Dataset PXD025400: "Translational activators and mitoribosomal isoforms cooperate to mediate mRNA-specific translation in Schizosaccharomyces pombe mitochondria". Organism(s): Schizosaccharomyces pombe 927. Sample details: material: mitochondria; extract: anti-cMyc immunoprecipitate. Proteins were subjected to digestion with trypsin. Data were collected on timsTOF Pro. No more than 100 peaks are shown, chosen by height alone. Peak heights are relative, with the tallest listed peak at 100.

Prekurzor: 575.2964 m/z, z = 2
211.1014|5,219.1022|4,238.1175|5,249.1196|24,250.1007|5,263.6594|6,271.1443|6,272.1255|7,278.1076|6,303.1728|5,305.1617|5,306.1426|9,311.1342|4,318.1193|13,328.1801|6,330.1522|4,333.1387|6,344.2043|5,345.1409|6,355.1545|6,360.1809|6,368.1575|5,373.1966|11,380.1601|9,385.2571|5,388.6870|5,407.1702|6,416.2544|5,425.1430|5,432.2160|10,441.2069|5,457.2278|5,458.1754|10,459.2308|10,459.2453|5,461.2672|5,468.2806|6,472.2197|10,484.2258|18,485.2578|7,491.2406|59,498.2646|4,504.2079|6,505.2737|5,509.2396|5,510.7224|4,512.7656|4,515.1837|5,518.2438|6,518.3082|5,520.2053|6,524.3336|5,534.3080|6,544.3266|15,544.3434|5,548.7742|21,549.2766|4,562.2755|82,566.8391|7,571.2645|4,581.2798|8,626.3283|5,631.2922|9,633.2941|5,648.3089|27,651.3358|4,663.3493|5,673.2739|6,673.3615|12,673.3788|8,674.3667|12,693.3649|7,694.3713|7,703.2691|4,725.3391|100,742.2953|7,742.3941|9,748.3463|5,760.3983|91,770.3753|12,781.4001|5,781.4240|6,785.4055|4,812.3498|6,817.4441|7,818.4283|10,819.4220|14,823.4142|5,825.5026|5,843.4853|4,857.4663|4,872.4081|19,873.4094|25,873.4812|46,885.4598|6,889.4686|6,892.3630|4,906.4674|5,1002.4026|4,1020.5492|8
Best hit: EFLSEQIQR, very strong, 99%
Mods: none
Calculated mass: 1148.5826 Da
Error: -3.8 ppm
Bonds covered: 7 of 8
From protein: DNA-directed RNA polymerase, mitochondrial (rpo41, O13993)
Position in protein: 412-420
Taxon: Schizosaccharomyces pombe
Assigned peaks:
  760.3983 y6
  873.4812 y7
  249.1196 a2
  544.3266 y4
  673.3615 y5
  459.2308 b4-H2O
  742.3941 y6-H2O
  1020.5492 y8
  328.1801 y5-H2O^2
  345.1409 int. SEQ
  303.1728 y2
  416.2544 y3
Another precursor seems to contribute: GGYFYAGVC(+57.02)R/2 at m/z 575.26, with y4 491.2406, y5 562.2755, y6 725.3391, y7 872.4081